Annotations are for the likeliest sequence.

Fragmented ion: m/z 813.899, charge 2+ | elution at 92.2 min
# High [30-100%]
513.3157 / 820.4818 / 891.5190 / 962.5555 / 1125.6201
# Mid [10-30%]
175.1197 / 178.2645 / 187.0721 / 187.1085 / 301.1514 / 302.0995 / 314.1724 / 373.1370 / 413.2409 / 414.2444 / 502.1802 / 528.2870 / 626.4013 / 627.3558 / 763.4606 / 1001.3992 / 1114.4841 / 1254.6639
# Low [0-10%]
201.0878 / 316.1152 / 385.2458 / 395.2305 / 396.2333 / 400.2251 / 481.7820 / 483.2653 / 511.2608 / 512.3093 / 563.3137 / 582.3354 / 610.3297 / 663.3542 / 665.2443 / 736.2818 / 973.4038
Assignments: 513.3157 y5; 962.5555 y10; 891.5190 y9; 820.4818 y8; 1125.6201 y11; 302.0995 b3; 1001.3992 b10; 763.4606 y7; 626.4013 y6; 502.1802 b5; 373.1370 b4; 1114.4841 b11; 1254.6639 y12; 175.1197 y1; 187.0721 b2; 563.3137 y11^2+; 973.4038 a10; 201.0878 AE internal; 665.2443 b6; 736.2818 b7; 663.3542 y13^2+; 316.1152 DAE internal; 481.7820 y10^2+
Peptide call: DADAEYAAGHIPGAIR [confident, 99%]
PTMs: none
Molecular formula: C70H107N21O24
Calculated monoisotopic mass: 1625.7798 Da
Order not shown by the fragments: D1-A2, P12-I15

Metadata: Sample: Rhizobium etli CFN 42. Sample details: strain: CFN42; material: bacteroids from root nodules; setting: symbiosis with Phaseolus vulgaris; time: 18 days post-inoculation. Proteins were subjected to digestion with trypsin. Acquired on LTQ with HCD.